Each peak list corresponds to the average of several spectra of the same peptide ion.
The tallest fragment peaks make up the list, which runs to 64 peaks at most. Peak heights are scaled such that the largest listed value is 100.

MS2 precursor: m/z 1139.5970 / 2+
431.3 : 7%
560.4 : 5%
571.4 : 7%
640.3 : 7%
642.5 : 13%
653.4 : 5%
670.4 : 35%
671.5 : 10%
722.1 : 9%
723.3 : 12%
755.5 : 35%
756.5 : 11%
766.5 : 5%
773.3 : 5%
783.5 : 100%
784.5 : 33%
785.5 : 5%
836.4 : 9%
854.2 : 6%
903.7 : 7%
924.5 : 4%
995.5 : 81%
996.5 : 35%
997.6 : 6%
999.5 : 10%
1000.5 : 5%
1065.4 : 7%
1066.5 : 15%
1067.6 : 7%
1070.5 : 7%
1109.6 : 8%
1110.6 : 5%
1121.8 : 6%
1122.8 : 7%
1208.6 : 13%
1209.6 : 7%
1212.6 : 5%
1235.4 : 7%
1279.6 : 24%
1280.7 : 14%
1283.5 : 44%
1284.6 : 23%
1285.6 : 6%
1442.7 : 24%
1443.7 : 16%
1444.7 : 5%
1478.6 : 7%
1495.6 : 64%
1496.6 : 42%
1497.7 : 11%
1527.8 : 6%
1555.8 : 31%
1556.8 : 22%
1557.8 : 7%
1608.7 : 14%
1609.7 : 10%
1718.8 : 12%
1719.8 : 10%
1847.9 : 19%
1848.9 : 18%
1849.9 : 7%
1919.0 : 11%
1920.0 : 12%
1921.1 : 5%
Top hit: RDWLVIPDAAAAYIYEAVNK
ID confidence: confident
Modifications: none; Elemental formula: C106H160N26O30; Intensity explained: 88%; From protein: Apovitellenin-1 (P02659); Taxon: Gallus gallus
Annotated peaks: 431.3 y4, 560.4 y5, 640.3 b12^2+, 642.5 y12^2+, 653.4 b5-17, 670.4 b5, 671.5 b5 isotope, 722.1 b13^2+, 723.3 y6, 755.5 a6, 766.5 b6-17, 783.5 b6, 784.5 b6 isotope, 836.4 y7, 924.5 b16^2+, 995.5 b8, 996.5 b8 isotope, 999.5 y8, 1000.5 y8 isotope, 1066.5 b9, 1067.6 b9 isotope, 1070.5 y9, 1109.6 a10, 1208.6 b11, 1209.6 b11 isotope, 1212.6 y11, 1279.6 b12, 1280.7 b12 isotope, 1283.5 y12, 1284.6 y12 isotope, 1442.7 b13, 1443.7 b13 isotope, 1478.6 y14-17, 1495.6 y14, 1496.6 y14 isotope, 1527.8 a14, 1555.8 b14, 1556.8 b14 isotope, 1608.7 y15, 1609.7 y15 isotope, 1718.8 b15, 1719.8 b15 isotope, 1847.9 b16, 1848.9 b16 isotope, 1919.0 b17, 1920.0 b17 isotope

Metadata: The sample was sourced from Gallus gallus. Fragmented using CID. Expect fragment mass errors of up to 0.5 m/z.